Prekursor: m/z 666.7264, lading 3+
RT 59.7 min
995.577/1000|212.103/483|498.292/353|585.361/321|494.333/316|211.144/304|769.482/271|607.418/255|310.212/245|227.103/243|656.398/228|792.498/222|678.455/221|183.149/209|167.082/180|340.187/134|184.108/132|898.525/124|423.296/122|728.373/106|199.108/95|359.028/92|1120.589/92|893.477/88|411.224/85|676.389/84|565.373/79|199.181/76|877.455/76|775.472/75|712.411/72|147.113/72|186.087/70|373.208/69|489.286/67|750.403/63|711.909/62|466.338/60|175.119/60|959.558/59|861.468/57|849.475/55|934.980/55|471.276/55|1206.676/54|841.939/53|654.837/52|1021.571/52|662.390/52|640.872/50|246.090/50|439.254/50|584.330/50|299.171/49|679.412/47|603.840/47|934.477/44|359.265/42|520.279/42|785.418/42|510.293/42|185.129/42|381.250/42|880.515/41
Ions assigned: 147.113: y1 +K; 359.265: y3 +LV; 585.361: y5 +PE; 656.398: y6 +A; 769.482: y7 +I; 898.525: y8 +E; 995.577: y9 +P; 498.292: y9^2+; 1206.676: y11 +PN; 603.840: y11^2+; 211.144: b2 +PL; 310.212: b3 +V; 423.296: b4 +L; 494.333: b5 +A; 607.418: b6 +L; 678.455: b7 +A; 792.498: b8 +N; 880.515: y8-18; 489.286: y9-18^2+; 775.472: b8-17; 183.149: a2; 466.338: a5; 184.108: internal NP-28; 185.129: internal LA; 186.087: internal AN; 199.108: internal PE-28; 212.103: internal NP; 227.103: internal PE; 299.171: internal LAN; 340.187: internal PEI; 411.224: internal PEIA; 439.254: internal PELV
Best hit: PLVLALANPNPEIAPELVK (prob. 99%)
Mods: none | Share of listed intensity explained: 74% | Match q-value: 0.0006 | Protein match: Malic enzyme (NAD-binding) (maeA, Q0K6Z3) | Location: 296-314 | Taxon: Cupriavidus necator

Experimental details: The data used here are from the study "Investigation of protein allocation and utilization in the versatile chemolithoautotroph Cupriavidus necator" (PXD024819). The sample originates from Cupriavidus necator H16. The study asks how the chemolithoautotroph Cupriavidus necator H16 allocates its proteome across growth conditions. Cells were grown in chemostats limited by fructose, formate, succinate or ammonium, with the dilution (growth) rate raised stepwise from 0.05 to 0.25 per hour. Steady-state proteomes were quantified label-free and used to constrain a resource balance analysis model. Conditions of this sample: strain: H16 (DSM 428); genome: GCA_000009285.2; material: whole cells; setting: chemostat steady state; medium: minimal medium, ammonium limitation (fructose carbon source); dilution rate: 0.20 per hour. Enzyme: trypsin. Instrument and fragmentation method: Q Exactive HF, HCD.